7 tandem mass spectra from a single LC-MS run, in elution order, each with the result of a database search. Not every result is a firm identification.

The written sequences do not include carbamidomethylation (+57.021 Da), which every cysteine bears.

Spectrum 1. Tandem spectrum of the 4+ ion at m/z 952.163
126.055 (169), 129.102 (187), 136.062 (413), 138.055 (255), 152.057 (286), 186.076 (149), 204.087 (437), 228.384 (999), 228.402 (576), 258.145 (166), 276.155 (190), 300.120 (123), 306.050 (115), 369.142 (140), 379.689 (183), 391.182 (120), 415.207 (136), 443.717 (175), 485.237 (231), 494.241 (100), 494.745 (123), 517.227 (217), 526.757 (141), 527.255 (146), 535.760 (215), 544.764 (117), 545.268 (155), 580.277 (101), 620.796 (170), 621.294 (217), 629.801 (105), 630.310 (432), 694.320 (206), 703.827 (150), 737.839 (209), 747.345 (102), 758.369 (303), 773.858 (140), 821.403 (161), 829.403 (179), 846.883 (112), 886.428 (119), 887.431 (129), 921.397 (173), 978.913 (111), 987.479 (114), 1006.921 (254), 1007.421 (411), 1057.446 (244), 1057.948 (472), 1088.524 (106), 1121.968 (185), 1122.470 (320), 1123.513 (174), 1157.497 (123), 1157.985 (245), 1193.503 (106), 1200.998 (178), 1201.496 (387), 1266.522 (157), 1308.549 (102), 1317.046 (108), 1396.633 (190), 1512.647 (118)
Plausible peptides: {"GNAHHIQAGTTSTESAETGDNTNN(deam)GTDSSQSTNKDEK": "moderate, 65%", "GNAHHIQAGTTSTESAETGDN(deam)TNNGTDSSQSTNKDEK": "very low, 10%", "GNAHHIQAGTTSTESAETGDNTN(deam)NGTDSSQSTNKDEK": "very low, 10%"}
Same sequence; the site is what is uncertain.
Protein match: REST corepressor 3 isoform X1 (LOC118268004, A0A9R0D2W7)
Protein's organism: Spodoptera frugiperda
Fragment assignments, taking the likeliest candidate:
| m/z | ion |
|---|---|
| 129.102 | y1-H2O |
| 258.145 | y2-H2O |
| 276.155 | y2 |
| 379.689 | b7 2+ |
| 391.182 | y3 |
| 415.207 | b8 2+ |
| 443.717 | b9 2+ |
| 485.237 | b10-H2O 2+ |
| 494.241 | b10 2+ |
| 494.745 | b10 2+ M+1 |
| 517.227 | b5 |
| 535.760 | b11-H2O 2+ |
| 544.764 | b11 2+ |
| 545.268 | b11 2+ M+1 |
| 629.801 | b13-H2O 2+ |
| 630.310 | b6 |
| 694.320 | b14-H2O 2+ |
| 737.839 | b15-H2O 2+ |
| 758.369 | b7 |
| 821.403 | y7 |
| 829.403 | b8 |
| 846.883 | b17 2+ |
| 886.428 | b9 |
| 887.431 | b9 M+1 |
| 987.479 | b10 |
| 1006.921 | y19 2+ |
| 1007.421 | y19 2+ M+1 |
| 1057.446 | y20 2+ |
| 1057.948 | y20 2+ M+1 |
| 1088.524 | b11 |
| 1121.968 | y21 2+ |
| 1122.470 | y21 2+ M+1 |
| 1123.513 | y10 |
| 1200.998 | y23 2+ |
| 1201.496 | y23 2+ M+1 |

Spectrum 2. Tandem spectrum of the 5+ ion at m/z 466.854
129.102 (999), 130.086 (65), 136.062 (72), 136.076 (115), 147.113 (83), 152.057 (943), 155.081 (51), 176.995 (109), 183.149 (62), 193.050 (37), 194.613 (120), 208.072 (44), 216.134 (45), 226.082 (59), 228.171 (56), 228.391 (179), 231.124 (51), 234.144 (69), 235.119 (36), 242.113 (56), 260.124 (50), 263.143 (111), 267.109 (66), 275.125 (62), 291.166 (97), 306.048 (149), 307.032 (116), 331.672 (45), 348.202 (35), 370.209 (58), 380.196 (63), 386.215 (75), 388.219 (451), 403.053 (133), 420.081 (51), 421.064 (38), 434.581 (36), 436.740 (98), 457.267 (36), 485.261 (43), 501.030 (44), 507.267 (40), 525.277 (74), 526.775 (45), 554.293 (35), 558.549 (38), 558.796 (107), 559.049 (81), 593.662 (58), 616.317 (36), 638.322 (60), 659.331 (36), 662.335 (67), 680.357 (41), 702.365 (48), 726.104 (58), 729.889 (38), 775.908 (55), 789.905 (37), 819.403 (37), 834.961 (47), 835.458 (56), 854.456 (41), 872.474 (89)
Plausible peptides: {"VKQ(deam)EEEAIKHHKPLHHPGSK": "low, 45%", "VKQEEEAIKHHKPLHHPGSK at M+1": "very low, 35%", "something unlisted": "very low, 20%"}
Either deamidation, or the instrument picked a heavier isotope.
Fragment assignments, taking the likeliest candidate:
| m/z | ion |
|---|---|
| 129.102 | y1-H2O |
| 130.086 | y1-NH3 |
| 147.113 | y1 |
| 194.613 | y4 2+ |
| 216.134 | y2-H2O |
| 228.171 | b2 |
| 234.144 | y2 |
| 235.119 | b4-NH3 2+ |
| 242.113 | int. PGS |
| 263.143 | y5 2+ |
| 291.166 | y3 |
| 331.672 | y6 2+ |
| 348.202 | int. PLH |
| 370.209 | y4-H2O |
| 388.219 | y4 |
| 436.740 | y8 2+ |
| 485.261 | int. PLHH |
| 507.267 | y5-H2O |
| 525.277 | y5 |
| 662.335 | y6 |
| 729.889 | b12 2+ |
| 834.961 | b14 2+ |
| 835.458 | b14 2+ M+1 |
| 854.456 | y8-H2O |
| 872.474 | y8 |

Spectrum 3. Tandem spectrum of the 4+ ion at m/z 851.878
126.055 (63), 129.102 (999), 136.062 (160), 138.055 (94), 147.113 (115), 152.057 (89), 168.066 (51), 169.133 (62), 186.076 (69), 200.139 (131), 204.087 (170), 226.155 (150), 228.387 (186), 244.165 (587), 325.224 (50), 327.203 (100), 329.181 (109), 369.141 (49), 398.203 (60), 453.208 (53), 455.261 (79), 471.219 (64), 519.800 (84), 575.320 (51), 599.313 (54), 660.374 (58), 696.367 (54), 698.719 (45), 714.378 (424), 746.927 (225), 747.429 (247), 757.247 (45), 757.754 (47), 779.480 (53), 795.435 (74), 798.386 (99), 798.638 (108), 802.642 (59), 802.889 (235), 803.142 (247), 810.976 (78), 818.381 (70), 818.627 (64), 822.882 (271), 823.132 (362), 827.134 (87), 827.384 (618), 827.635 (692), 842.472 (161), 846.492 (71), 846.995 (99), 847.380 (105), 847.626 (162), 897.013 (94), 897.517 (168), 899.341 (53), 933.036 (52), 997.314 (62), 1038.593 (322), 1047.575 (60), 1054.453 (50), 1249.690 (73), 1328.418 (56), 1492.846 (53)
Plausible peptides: {"KAES(ph)S(ph)DDSDSEDNATAKPTKQPVKPSNATPK at M+1": "very low, 30%", "KAES(ph)SDDS(ph)DSEDNATAKPTKQPVKPSNATPK at M+1": "very low, 25%", "KAESS(ph)DDS(ph)DSEDNATAKPTKQPVKPSNATPK at M+1": "very low, 15%", "KAES(ph)SDDSDS(ph)EDNATAKPTKQPVKPSNATPK at M+1": "very low, 5%", "something unlisted": "very low, 25%"}
Same sequence; the site is what is uncertain.
Fragment assignments, taking the likeliest candidate:
| m/z | ion |
|---|---|
| 129.102 | y1-H2O |
| 147.113 | y1 |
| 200.139 | b2 |
| 226.155 | y2-H2O |
| 244.165 | y2 |
| 325.224 | int. PVK |
| 327.203 | y3-H2O |
| 329.181 | b3 |
| 398.203 | b4-H3PO4 |
| 455.261 | int. PTKQ |
| 471.219 | int. PSNAT |
| 519.800 | y10 2+ |
| 575.320 | y11-NH3 2+ |
| 599.313 | y6-H2O |
| 696.367 | y7-H2O |
| 714.378 | y7 |
| 746.927 | y14 2+ |
| 747.429 | y14 2+ M+1 |
| 757.247 | b14-H3PO4 2+ |
| 757.754 | b14-H3PO4 2+ M+1 |
| 810.976 | y15 2+ |
| 827.134 | precursor-H3PO4 4+ |
| 827.384 | precursor-H3PO4 4+ M+1 |
| 827.635 | precursor-H3PO4 4+ M+2 |
| 842.472 | y8 |
| 846.492 | y16 2+ |
| 846.995 | y16 2+ M+1 |
| 897.013 | y17 2+ |
| 897.517 | y17 2+ M+1 |
| 997.314 | b9-H3PO4 |
| 1038.593 | y10 |
| 1328.418 | b12-H3PO4 |
| 1492.846 | y14 |

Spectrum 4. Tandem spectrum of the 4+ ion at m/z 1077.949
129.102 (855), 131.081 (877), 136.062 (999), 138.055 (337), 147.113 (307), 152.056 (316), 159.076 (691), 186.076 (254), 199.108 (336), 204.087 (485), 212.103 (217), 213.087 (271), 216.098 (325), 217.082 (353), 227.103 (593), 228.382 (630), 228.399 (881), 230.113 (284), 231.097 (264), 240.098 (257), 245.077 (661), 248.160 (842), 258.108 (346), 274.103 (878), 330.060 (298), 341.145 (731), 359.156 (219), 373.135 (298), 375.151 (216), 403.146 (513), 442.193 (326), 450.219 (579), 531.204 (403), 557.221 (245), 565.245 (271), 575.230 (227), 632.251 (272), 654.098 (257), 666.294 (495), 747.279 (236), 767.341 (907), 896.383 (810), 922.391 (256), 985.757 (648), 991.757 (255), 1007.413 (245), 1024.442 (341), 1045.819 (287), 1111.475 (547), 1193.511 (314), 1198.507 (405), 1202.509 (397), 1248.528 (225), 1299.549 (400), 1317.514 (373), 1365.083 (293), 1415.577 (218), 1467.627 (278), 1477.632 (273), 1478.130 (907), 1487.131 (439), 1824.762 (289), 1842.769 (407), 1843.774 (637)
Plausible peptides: {"SADEQTDTEQTEPENTQTEDSKPETTDTSSQETTDSDTK at M+2": "low, 60%", "SADEQTDTEQTEPEN(deam)TQTEDSKPETTDTSSQETTDSDTK at M+1": "very low, 20%", "SADEQTDTEQTEPENTQ(deam)TEDSKPETTDTSSQETTDSDTK at M+1": "very low, 5%"}
Either deamidation, or the instrument picked a heavier isotope.
Fragment assignments, taking the likeliest candidate:
| m/z | ion |
|---|---|
| 129.102 | y1-H2O |
| 131.081 | a2 |
| 147.113 | y1 |
| 159.076 | b2 |
| 199.108 | int. EP-CO |
| 212.103 | int. QT-H2O |
| 213.087 | int. TE-H2O |
| 216.098 | int. NT |
| 217.082 | int. TD |
| 227.103 | int. EP |
| 230.113 | int. QT |
| 231.097 | int. TE |
| 240.098 | int. EQ-H2O |
| 245.077 | int. DE |
| 248.160 | y2 |
| 258.108 | int. EQ |
| 274.103 | b3 |
| 341.145 | int. PEN |
| 359.156 | int. EQT |
| 373.135 | int. DEQ |
| 375.151 | a4 |
| 403.146 | b4 |
| 442.193 | int. PENT |
| 450.219 | y4 |
| 531.204 | b5 |
| 565.245 | y5 |
| 632.251 | b6 |
| 666.294 | y6 |
| 747.279 | b7 |
| 767.341 | y7 |
| 896.383 | y8 |
| 1007.413 | y9-NH3 |
| 1024.442 | y9 |
| 1111.475 | y10 |
| 1198.507 | y11 |
| 1299.549 | y12 |
| 1317.514 | b12-H2O |
| 1365.083 | y25-NH3 2+ |
| 1477.632 | y27-H2O 2+ |
| 1478.130 | y27-NH3 2+ |
| 1824.762 | y17-H2O |
| 1842.769 | y17 |
| 1843.774 | y17 M+1 |

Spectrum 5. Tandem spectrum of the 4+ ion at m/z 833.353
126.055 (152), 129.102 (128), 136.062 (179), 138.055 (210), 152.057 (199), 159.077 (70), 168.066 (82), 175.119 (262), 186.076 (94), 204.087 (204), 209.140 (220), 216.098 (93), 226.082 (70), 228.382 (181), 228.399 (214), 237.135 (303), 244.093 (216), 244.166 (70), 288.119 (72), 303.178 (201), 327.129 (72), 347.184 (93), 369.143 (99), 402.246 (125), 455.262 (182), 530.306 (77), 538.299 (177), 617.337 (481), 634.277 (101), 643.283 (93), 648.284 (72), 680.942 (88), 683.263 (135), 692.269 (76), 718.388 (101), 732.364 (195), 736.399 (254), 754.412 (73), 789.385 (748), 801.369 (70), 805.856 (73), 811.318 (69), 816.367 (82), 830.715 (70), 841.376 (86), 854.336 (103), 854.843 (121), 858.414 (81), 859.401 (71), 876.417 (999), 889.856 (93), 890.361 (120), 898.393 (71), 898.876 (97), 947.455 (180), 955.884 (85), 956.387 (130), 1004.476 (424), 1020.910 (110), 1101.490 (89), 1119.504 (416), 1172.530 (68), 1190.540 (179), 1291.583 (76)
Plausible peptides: {"HVPSSSKS(ph)PS(ph)PTPSASANETTDGASGDSQVQR at M+1": "very low, 20%", "HVPS(ph)SSKSPS(ph)PTPSASANETTDGASGDSQVQR at M+1": "very low, 10%", "HVPSS(ph)SKSPS(ph)PTPSASANETTDGASGDSQVQR at M+1": "very low, 5%", "HVPSSS(ph)KSPS(ph)PTPSASANETTDGASGDSQVQR at M+1": "very low, 5%", "something unlisted": "low, 60%"}
Same sequence; the site is what is uncertain.
Fragment assignments, taking the likeliest candidate:
| m/z | ion |
|---|---|
| 159.077 | int. SA |
| 175.119 | y1 |
| 209.140 | a2 |
| 216.098 | int. SQ |
| 226.082 | int. NE-H2O |
| 237.135 | b2 |
| 244.093 | int. NE |
| 303.178 | y2 |
| 402.246 | y3 |
| 530.306 | y4 |
| 617.337 | y5 |
| 732.364 | y6 |
| 789.385 | y7 |
| 858.414 | y8-H2O |
| 876.417 | y8 |
| 947.455 | y9 |
| 1004.476 | y10 |
| 1101.490 | y11-H2O |
| 1119.504 | y11 |

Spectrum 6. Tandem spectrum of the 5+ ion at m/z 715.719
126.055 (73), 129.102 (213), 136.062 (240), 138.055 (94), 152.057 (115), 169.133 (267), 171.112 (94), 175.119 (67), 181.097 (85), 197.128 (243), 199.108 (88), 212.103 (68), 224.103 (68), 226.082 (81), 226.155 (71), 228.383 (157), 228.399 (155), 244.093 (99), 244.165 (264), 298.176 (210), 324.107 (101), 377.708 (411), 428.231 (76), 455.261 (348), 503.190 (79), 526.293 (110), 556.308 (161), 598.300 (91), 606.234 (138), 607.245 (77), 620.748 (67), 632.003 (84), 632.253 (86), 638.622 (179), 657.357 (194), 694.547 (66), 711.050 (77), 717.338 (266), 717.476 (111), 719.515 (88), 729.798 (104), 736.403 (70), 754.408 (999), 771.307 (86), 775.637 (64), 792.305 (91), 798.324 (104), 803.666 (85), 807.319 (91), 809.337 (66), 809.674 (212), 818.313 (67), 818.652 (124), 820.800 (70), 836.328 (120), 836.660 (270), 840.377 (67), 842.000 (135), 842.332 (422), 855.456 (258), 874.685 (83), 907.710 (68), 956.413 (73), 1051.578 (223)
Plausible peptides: {"RS(ph)GPGAAN(deam)GNHDGHDDAKNQENEAPVTPTTPNPK": "high, 85%", "something unlisted": "very low, 15%"}
Calculated mass: 3573.5506 Da
Fragment assignments:
| m/z | ion |
|---|---|
| 129.102 | y1-H2O |
| 212.103 | int. GPG |
| 226.155 | y2-H2O |
| 244.093 | int. AN(deam)G |
| 244.165 | y2 |
| 298.176 | int. PVT |
| 324.107 | b2 |
| 377.708 | y7 2+ |
| 428.231 | y8 2+ |
| 455.261 | y4 |
| 526.293 | y10 2+ |
| 556.308 | y5 |
| 606.234 | b6 |
| 657.357 | y6 |
| 736.403 | y7-H2O |
| 754.408 | y7 |
| 771.307 | b16-H3PO4 2+ |
| 792.305 | b8 |
| 818.313 | b23 3+ |
| 818.652 | b23 3+ M+1 |
| 842.000 | b24 3+ |
| 855.456 | y8 |
| 1051.578 | y10 |

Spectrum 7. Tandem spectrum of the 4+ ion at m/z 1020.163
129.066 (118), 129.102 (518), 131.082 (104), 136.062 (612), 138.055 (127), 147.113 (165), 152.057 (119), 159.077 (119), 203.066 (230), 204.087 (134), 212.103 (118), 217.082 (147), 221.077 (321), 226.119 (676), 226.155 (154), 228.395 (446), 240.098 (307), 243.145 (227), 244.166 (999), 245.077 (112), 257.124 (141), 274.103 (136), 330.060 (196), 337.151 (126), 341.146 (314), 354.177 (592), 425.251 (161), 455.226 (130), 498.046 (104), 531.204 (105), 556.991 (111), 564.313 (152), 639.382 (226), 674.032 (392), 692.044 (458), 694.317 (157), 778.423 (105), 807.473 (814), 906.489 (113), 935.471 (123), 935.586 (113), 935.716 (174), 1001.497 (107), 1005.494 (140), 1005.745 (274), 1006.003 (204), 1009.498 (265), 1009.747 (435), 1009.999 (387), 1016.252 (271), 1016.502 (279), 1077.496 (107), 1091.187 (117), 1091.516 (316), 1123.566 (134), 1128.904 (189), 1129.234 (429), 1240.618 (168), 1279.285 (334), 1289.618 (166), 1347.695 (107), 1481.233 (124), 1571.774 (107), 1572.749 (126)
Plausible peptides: {"SADEQTDTEQTEPENTQTEDSKPETTDTSSQETTDSD": "low, 60%", "something unlisted": "low, 40%"}
Fragment assignments:
| m/z | ion |
|---|---|
| 131.082 | a2 |
| 159.077 | b2 |
| 203.066 | y2-H2O |
| 221.077 | y2 |
| 274.103 | b3 |
| 531.204 | b5 |

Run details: Species listed for the study: Spodoptera frugiperda and Trichoplusia ni. Qualitative glycoproteomic survey of the native N-glycoproteome of insect cell lines used for recombinant protein production, looking for non-human glycan features such as phosphorylcholine and glucuronic acid. Whole-cell tryptic digests were enriched for glycopeptides by ion-pairing HILIC, and individual fractions were analysed by LC-MS/MS. These runs are fractions of a single pooled Sf9 sample. Sample details: strain: Sf9; material: whole cell lysate; medium: IPL-41 medium without additives; time: 4 days; extract: tryptic glycopeptides, IP-HILIC enriched; fraction: IP-HILIC fraction 35. Proteins were proteolysed with trypsin. The instrument was Orbitrap Exploris 480.